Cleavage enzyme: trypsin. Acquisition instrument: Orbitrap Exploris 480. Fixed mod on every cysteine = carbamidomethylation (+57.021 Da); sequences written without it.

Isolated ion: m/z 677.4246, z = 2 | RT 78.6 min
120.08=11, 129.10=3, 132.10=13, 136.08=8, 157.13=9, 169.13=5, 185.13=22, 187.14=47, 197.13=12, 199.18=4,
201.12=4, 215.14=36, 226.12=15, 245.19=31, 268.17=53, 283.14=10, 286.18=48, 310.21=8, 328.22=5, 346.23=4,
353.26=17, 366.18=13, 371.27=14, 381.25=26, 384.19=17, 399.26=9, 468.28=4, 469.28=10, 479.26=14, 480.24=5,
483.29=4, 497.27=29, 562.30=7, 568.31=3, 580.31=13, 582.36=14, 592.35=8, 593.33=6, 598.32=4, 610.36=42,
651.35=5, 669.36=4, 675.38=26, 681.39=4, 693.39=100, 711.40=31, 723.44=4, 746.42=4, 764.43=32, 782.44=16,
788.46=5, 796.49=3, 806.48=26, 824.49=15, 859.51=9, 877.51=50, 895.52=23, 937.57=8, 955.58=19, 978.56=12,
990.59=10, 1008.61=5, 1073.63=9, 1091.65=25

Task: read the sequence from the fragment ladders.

Converting the precursor at m/z 677.4246 (2+) to neutral mass gives 1352.835 Da.

y series read C-terminus first; origin at water plus a proton (19.018):
y1 132.10: +113.08 = L/I
y2 245.19: +113.09 = L/I
y3 346.23: +101.04 = T
y ion 955.58: +609.35 = unidentified residues
Delta (MH+ - last y): 398.26 = unidentified residues

b series, reading in from the N-terminus, initial value a proton (1.007):
b2 185.13: +184.12 = a gap consistent with A + L/I
b3 286.18: +101.05 = T
b4 399.26: +113.08 = L/I
b ion 681.39: +282.13 = unidentified residues
b ion 782.44: +101.05 = T
b ion 895.52: +113.08 = L/I
b ion 1008.61: +113.09 = L/I
Final b -> MH+ less water: 327.22 = unidentified residues

So far the sequence reads (184.12 Da)TL(282.13 Da)TLLTLL, with masses in place of the unread parts. L stands for leucine or isoleucine, which have the same mass.

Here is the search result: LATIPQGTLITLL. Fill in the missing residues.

The gap of 184.12 is LA, calculated 184.121.
The gap of 282.13 is PQG, calculated 282.133.
Calculated mass 1352.828 Da; observed 1352.835 Da.

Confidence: confident
Identified fragments: 132.10 (y1), 245.19 (y2), 346.23 (y3), 955.58 (y9), 185.13 (b2), 286.18 (b3), 399.26 (b4), 681.39 (b7), 782.44 (b8), 895.52 (b9), 1008.61 (b10), 328.22 (y3-H2O), 937.57 (y9-H2O), 268.17 (b3-H2O), 381.25 (b4-H2O), 764.43 (b8-H2O), 877.51 (b9-H2O), 990.59 (b10-H2O), 1091.65 (b11-H2O), 157.13 (a2), 371.27 (a4), 283.14 (int(PQG)), 384.19 (int(PQGT)), 497.27 (int(PQGTL)), 610.36 (int(PQGTLI))